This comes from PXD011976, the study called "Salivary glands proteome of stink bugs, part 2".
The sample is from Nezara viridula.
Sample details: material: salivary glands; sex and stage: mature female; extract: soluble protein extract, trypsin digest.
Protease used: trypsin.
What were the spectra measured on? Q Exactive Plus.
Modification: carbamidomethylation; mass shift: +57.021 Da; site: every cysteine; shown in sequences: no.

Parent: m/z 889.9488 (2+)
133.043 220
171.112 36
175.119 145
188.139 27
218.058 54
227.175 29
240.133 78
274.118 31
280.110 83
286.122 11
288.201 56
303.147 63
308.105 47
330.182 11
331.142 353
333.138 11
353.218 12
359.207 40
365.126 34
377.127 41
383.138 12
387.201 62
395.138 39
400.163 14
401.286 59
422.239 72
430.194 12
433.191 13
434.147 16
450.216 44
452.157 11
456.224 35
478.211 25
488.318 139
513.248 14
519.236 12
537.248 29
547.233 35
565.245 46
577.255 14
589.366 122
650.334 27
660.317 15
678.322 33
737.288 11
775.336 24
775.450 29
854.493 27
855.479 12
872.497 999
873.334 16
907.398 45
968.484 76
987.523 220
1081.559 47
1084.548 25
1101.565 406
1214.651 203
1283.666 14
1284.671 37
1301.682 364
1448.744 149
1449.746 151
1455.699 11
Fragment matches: 175.119 [y1]; 288.201 [y2]; 401.286 [y3]; 488.318 [y4]; 589.366 [y5]; 775.450 [y6]; 872.497 [y7]; 987.523 [y8]; 1101.565 [y9]; 1214.651 [y10]; 1301.682 [y11]; 1448.744 [y12]; 171.112 [b2]; 331.142 [b3]; 478.211 [b4]; 565.245 [b5]; 678.322 [b6]; 907.398 [b8]; 854.493 [y7-H2O]; 855.479 [y7-NH3]; 1084.548 [y9-NH3]; 1283.666 [y11-H2O]; 547.233 [b5-H2O]; 660.317 [b6-H2O]; 775.336 [b7-NH3]; 303.147 [a3]; 450.216 [a4]; 537.248 [a5]; 650.334 [a6]; 218.058 [GC internal]; 227.175 [LI internal]; 280.110 [CF-CO internal]; 308.105 [CF internal]; 365.126 [GCF internal]; 377.127 [CFS-H2O internal]; 395.138 [CFS internal]; 430.194 [SLND internal]; 452.157 [GCFS internal]; 133.043 [imm(C(cam))]; 1449.746 [y12 M+1]
Ranked matches: {"LGCFSLNDPWTSLIR": "99%"}
Mods: only the fixed ones; Calculated mass: 1777.8821 Da; Precursor mass error: +0.5 ppm; Share of listed intensity explained: 87%; Bond coverage: 13 of 14; Protein's organism: Nezara viridula; Measured neutral mass: 1777.883 Da; Order taken from the database: L1-G2